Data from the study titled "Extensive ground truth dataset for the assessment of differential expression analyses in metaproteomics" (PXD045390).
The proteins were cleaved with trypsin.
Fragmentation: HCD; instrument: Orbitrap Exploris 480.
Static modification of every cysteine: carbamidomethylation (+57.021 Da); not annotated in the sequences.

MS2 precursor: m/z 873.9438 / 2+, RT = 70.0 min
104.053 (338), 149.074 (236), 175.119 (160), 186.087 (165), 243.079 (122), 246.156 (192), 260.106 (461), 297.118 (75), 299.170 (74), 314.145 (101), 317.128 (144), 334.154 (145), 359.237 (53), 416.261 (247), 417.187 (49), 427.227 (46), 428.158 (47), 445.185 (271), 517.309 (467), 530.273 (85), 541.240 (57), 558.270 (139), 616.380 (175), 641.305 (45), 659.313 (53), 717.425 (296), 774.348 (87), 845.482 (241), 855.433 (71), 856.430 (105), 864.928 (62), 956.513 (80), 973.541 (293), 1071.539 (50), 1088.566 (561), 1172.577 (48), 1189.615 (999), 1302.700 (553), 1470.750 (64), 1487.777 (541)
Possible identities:
* MQGQLTDQQTVTGLAR	99%
Elemental formula: C71H123N23O26S; Calculated monoisotopic mass: 1745.8730 Da; Precursor error: +0.0 ppm; Bonds covered: 14 of 15; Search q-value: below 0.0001; Measured neutral mass: 1745.873 Da; Order not shown by the fragments: M1-Q2
Fragment ions: 104.05 = immonium M, 175.12 = y1, 186.09 = QG internal, 243.08 = b2-NH3, 246.16 = y2, 260.11 = b2, 299.17 = GQL internal, 314.15 = QGQ internal, 317.13 = b3, 359.24 = y3, 416.26 = y4, 427.23 = QGQL internal, 428.16 = b4-NH3, 445.19 = b4, 517.31 = y5, 530.27 = a5, 541.24 = b5-NH3, 558.27 = b5, 616.38 = y6, 641.31 = b6-H2O, 659.31 = b6, 717.43 = y7, 774.35 = b7, 845.48 = y8, 956.51 = y9-NH3, 973.54 = y9, 1071.54 = y10-NH3, 1088.57 = y10, 1189.62 = y11, 1302.70 = y12, 1470.75 = y14-NH3, 1487.78 = y14